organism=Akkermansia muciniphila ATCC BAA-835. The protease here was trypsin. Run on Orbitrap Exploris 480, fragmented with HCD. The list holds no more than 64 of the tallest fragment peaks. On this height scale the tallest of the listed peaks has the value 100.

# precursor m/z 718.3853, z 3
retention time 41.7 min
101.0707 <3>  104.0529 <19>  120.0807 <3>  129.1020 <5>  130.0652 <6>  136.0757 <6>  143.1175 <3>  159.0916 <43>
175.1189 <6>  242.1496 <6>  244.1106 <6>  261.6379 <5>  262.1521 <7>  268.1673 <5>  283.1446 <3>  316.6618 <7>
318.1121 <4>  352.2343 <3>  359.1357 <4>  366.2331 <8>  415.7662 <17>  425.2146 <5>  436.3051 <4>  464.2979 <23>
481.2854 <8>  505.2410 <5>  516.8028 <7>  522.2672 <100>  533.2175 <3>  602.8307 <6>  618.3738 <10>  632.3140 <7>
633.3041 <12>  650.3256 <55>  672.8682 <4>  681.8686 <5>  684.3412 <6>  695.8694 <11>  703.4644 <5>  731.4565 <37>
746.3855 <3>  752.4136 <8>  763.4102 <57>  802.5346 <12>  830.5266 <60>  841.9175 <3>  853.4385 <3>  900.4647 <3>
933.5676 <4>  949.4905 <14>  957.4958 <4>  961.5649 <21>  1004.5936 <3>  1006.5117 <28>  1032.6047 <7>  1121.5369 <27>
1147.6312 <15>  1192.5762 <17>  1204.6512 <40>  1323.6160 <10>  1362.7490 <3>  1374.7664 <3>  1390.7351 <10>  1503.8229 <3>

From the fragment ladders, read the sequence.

At charge 3+, a precursor m/z of 718.3853 gives a neutral mass of 2152.134 Da.

y ladder from the C-terminus, baseline water + proton = 19.018:
y1 175.1189: +156.1011 = R
y2 262.1521: +87.0332 = S
y3 425.2146: +163.0625 = Y
y4 522.2672: +97.0526 = P
y5 650.3256: +128.0584 = Q
y6 763.4102: +113.0846 = L/I
y7 949.4905: +186.0803 = W
y8 1006.5117: +57.0212 = G
y9 1121.5369: +115.0252 = D
y10 1192.5762: +71.0393 = A
y11 1323.6160: +131.0398 = M
End of the y ladder to MH+: 829.53 = an open gap

b ions, from the N-terminus, starting at a proton (1.007):
b? 464.2979: +463.2906 = an open gap
b? 618.3738: +154.0759 = a gap that may be G + P (this step gives no order)
b? 731.4565: +113.0827 = L/I
b? 830.5266: +99.0701 = V
b? 961.5649: +131.0383 = M
b? 1032.6047: +71.0398 = A
b? 1147.6312: +115.0265 = D
b? 1204.6512: +57.0200 = G
b? 1390.7351: +186.0839 = W
b? 1503.8229: +113.0878 = L/I

Combined: [463.2906][154.0759]LVMADGWLQPYSR. These steps give only the mass of each gap. Leu and Ile weigh the same, so both are written L.

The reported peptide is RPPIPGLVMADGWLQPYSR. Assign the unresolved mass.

The gap of 463.2906 is RPPI, calculated 463.291.
The gap of 154.0759 is PG, calculated 154.074.
The whole peptide comes to 2152.125 Da, against 2152.134 measured.

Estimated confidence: 0.99
Fragment matches: {"101.0707": "imm. Q", "104.0529": "imm. M", "136.0757": "imm. Y", "159.0916": "imm. W", "175.1189": "y1", "242.1496": "LQ internal", "244.1106": "GW internal", "261.6379": "y4^2", "262.1521": "y2", "268.1673": "IPG internal", "316.6618": "y5-H2O^2", "318.1121": "MAD internal", "359.1357": "DGW internal", "366.2331": "b7^2", "415.7662": "b8^2", "425.2146": "y3", "436.3051": "a4", "464.2979": "b4", "481.2854": "b9^2", "505.2410": "y4-NH3", "516.8028": "b10^2", "522.2672": "y4", "602.8307": "b12^2", "618.3738": "b6", "632.3140": "y5-H2O", "633.3041": "y5-NH3", "650.3256": "y5", "695.8694": "b13^2", "703.4644": "a7", "731.4565": "b7", "746.3855": "y6-NH3", "752.4136": "b14^2", "763.4102": "y6", "802.5346": "a8", "830.5266": "b8", "933.5676": "a9", "949.4905": "y7", "961.5649": "b9", "1006.5117": "y8", "1032.6047": "b10", "1121.5369": "y9", "1147.6312": "b11", "1192.5762": "y10", "1204.6512": "b12", "1323.6160": "y11", "1390.7351": "b13", "1503.8229": "b14"}